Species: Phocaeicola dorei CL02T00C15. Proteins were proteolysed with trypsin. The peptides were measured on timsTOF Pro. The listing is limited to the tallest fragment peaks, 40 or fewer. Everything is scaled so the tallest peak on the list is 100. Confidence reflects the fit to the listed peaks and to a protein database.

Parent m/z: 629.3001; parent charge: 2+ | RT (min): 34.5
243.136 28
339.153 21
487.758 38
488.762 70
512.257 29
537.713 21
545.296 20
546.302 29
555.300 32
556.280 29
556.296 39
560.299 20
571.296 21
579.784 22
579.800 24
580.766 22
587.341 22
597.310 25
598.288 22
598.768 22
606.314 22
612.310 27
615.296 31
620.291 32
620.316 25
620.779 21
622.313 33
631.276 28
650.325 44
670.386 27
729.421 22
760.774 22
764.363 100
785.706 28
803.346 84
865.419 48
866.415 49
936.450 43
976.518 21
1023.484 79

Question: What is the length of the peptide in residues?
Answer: Its length is 11 residues.

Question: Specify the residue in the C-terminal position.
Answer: It is arginine (R).

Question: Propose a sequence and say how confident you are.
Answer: SFSATNDFVNR 99%

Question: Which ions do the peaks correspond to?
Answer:
y5 650.33
y6 764.36
y7 865.42
y8 936.45
y9 1023.48
parent-H2O 2+ 620.29
parent-NH3 2+ 620.78
y7 isotope 866.42

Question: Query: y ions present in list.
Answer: y5, y6, y7, y8 and y9.

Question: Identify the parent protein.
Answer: Peptidase S41 (CE91St7_02550, A0AA37KDT2), residues 248 to 258; it is shared, with other genes numbering 2.